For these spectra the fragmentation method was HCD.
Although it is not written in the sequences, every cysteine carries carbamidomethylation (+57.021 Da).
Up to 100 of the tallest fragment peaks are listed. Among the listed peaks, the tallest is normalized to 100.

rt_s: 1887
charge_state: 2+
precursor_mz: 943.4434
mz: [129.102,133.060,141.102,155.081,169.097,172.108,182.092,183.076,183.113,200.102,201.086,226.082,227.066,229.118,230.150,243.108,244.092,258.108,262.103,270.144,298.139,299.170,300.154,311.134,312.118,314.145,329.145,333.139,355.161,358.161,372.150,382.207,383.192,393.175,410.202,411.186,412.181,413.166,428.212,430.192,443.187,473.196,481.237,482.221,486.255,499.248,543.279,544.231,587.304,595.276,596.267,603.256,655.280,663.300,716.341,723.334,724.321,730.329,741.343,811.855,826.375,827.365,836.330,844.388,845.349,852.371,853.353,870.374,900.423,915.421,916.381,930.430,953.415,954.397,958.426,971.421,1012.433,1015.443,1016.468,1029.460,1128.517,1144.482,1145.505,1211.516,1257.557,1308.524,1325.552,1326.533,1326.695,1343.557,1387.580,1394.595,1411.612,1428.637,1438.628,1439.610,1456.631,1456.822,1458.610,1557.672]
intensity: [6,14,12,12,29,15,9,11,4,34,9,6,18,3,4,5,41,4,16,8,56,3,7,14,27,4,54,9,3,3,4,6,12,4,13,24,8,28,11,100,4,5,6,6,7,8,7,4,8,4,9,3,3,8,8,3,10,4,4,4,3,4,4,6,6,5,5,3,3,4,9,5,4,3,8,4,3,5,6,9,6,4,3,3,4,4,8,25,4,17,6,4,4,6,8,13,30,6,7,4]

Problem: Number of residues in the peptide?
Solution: Residue count: 17.

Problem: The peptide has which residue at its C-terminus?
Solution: That is asparagine (N).

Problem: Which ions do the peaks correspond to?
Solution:
133.060 y1
141.102 internal PA-28
169.097 internal PA
172.108 a2
182.092 b2-18
183.076 b2-17
200.102 b2
201.086 internal AE
229.118 internal EV
230.150 internal TK
243.108 internal NQ
244.092 y2-18
258.108 internal QE
262.103 y2
298.139 internal PAE
300.154 internal AEV
311.134 b3-18
312.118 b3-17
314.145 internal ANQ
329.145 b3
333.139 y3
358.161 internal EDL
372.150 internal NQE
410.202 b4-18
411.186 b4-17
412.181 y4-18
413.166 y4-17
428.212 b4
430.192 y4
443.187 internal ANQE
473.196 internal NQET
481.237 b5-18
482.221 b5-17
486.255 internal KEDL
499.248 b5
543.279 y5
595.276 b6-18
596.267 b6-17
663.300 b12-18^2
723.334 b7-18
724.321 b7-17
741.343 b7

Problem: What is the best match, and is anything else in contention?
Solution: {"QAEVANQETKEDLPAEN": "very strong, 99%"}

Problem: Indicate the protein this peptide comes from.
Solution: Non-histone chromosomal protein HMG-14 (HMGN1, P05114), residues 62 to 78.

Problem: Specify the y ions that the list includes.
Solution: y1, y2, y3, y4 and y5.